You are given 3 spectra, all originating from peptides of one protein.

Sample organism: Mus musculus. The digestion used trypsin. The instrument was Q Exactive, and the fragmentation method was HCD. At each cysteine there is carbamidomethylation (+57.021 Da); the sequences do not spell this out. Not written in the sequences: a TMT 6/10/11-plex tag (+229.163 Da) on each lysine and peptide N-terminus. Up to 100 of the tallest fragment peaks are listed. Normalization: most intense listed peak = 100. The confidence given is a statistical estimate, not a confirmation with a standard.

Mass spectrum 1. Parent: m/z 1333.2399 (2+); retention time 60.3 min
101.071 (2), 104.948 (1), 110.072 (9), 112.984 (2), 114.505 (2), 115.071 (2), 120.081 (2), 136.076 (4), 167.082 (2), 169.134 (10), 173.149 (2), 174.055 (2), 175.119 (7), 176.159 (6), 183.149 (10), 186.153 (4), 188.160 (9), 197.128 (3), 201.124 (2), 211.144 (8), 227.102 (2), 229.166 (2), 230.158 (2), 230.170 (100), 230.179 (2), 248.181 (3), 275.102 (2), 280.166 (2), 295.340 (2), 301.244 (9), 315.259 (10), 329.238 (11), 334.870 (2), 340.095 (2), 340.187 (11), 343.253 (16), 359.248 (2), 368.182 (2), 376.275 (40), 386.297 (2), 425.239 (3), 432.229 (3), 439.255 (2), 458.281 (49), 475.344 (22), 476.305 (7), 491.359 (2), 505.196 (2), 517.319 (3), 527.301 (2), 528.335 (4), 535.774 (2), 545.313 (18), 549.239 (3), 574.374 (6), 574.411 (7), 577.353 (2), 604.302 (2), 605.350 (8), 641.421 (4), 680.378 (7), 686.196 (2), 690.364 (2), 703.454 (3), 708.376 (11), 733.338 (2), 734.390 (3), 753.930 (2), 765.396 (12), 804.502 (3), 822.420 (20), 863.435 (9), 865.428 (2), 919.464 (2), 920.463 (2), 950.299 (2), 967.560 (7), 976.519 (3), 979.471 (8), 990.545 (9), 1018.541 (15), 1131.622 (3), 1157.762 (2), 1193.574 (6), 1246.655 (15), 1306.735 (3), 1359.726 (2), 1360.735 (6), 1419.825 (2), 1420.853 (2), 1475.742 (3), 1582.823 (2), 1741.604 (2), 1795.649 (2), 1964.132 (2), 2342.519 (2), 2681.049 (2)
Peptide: IDSYGGPVIDLPLEYTEVVK
Certainty: almost certain
What each peak is: 136.076: immonium Y | 169.134: internal PV-CO | 183.149: internal LP-CO | 197.128: internal PV | 211.144: internal LP | 230.170: tag ion | 315.259: a1 | 340.187: internal PLE | 343.253: b1 | 359.248: y1-NH3 | 376.275: y1 | 425.239: internal PVID | 439.255: internal IDLP | 458.281: b2 | 475.344: y2 | 517.319: a3 | 527.301: b3-H2O | 545.313: b3 | 574.411: y3 | 680.378: a4 | 690.364: b4-H2O | 703.454: y4 | 708.376: b4 | 733.338: internal PLEYTE | 765.396: b5 | 804.502: y5 | 822.420: b6 | 919.464: b7 | 920.463: b7 iso1 | 967.560: y6 | 990.545: a8 | 1018.541: b8 | 1131.622: b9 | 1246.655: b10 | 1306.735: y9 | 1359.726: b11 | 1419.825: y10

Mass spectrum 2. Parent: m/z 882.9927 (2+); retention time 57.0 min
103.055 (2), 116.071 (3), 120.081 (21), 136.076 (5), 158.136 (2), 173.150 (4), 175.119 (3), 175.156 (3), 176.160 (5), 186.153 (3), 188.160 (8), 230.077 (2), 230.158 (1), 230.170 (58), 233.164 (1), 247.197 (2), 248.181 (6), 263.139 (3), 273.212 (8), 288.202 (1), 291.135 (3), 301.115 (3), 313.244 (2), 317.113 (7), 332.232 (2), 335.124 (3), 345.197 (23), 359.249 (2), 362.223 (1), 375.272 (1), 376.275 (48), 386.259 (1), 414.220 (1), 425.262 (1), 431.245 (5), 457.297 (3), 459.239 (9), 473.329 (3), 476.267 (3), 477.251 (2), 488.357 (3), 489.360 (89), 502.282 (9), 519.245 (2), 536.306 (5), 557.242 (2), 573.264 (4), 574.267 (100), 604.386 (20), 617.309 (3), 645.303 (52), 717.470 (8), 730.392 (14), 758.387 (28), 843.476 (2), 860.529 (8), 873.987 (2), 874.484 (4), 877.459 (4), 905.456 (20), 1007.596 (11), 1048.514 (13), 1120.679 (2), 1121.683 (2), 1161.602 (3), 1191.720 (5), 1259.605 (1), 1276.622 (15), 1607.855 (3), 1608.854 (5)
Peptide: DNDAIFE(+14.02)IDIK
Certainty: highly likely
What each peak is: 120.081: immonium F | 230.077: internal ND | 230.170: tag ion | 263.139: internal FE(+14.02)-CO | 291.135: internal FE(+14.02) | 301.115: internal NDA | 345.197: b1 | 359.249: y1-NH3 | 376.275: y1 | 431.245: a2 | 459.239: b2 | 489.360: y2 | 519.245: internal FE(+14.02)ID | 557.242: b3-NH3 | 574.267: b3 | 604.386: y3 | 617.309: a4 | 645.303: b4 | 717.470: y4 | 730.392: a5 | 758.387: b5 | 860.529: y5 | 873.987: p-H2O 2+ | 874.484: p-NH3 2+ | 877.459: a6 | 905.456: b6 | 1007.596: y6 | 1048.514: b7 | 1120.679: y7 | 1121.683: y7 iso1 | 1161.602: b8 | 1191.720: y8 | 1259.605: b9-NH3 | 1276.622: b9

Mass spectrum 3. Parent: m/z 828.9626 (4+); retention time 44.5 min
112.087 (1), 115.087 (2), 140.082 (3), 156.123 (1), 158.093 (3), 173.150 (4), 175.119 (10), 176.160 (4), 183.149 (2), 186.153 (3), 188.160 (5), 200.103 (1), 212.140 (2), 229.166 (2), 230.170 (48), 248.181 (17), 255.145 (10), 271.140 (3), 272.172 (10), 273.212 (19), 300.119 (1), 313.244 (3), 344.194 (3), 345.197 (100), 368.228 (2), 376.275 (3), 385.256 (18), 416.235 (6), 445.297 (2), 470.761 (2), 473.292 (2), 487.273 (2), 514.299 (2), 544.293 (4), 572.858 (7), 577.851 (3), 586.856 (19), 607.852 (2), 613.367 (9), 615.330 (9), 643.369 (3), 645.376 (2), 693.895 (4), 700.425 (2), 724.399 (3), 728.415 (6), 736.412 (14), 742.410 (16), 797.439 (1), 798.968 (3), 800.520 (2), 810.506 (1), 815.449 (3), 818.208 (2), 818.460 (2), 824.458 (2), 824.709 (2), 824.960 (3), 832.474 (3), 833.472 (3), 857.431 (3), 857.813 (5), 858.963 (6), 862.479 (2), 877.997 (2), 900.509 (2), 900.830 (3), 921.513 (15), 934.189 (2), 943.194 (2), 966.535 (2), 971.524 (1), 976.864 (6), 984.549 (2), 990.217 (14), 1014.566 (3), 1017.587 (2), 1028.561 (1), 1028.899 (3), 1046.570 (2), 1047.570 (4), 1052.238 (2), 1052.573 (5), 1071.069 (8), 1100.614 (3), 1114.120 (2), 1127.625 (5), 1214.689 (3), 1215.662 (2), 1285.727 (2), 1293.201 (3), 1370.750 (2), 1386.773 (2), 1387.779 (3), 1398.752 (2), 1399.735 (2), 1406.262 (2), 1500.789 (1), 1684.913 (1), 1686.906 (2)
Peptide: N(+0.98)AAGAISKPSDSTGPITAKDEVELPR
Certainty: almost certain
What each peak is: 112.087: immonium R-NH3 | 158.093: y1-NH3 | 175.119: y1 | 200.103: internal AAG | 230.170: tag ion | 255.145: y2-NH3 | 271.140: internal AAGA | 272.172: y2 | 300.119: internal PSD | 345.197: b1 | 368.228: y3-NH3 | 385.256: y3 | 416.235: b2 | 445.297: internal SK | 473.292: internal KD | 487.273: b3 | 514.299: y4 | 544.293: b4 | 577.851: b8-H2O 2+ | 586.856: b8 2+ | 607.852: y8 2+ | 613.367: y5 | 615.330: b5 | 643.369: y9 2+ | 645.376: internal TAKD | 693.895: y10 2+ | 700.425: a6 | 724.399: y6-H2O | 728.415: b6 | 736.412: b11 2+ | 742.410: y6 | 797.439: b7-H2O | 798.968: y12 2+ | 815.449: b7 | 818.460: y13-H2O 2+ | 824.458: p-H2O 4+ | 824.709: p-NH3 4+ | 824.960: p-NH3 4+ iso1 | 833.472: y19 3+ | 857.431: y7 | 857.813: b20 3+ | 858.963: b14 2+ | 862.479: y20 3+ | 877.997: y14 2+ | 900.830: b21 3+ | 921.513: y15 2+ | 966.535: y24 3+ | 976.864: b23 3+ | 990.217: y25 3+ | 1071.069: y18 2+ | 1214.689: y8 | 1285.727: y9 | 1386.773: y10 | 1387.779: y10 iso1

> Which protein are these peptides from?
Titin (Ttn, A2ASS6).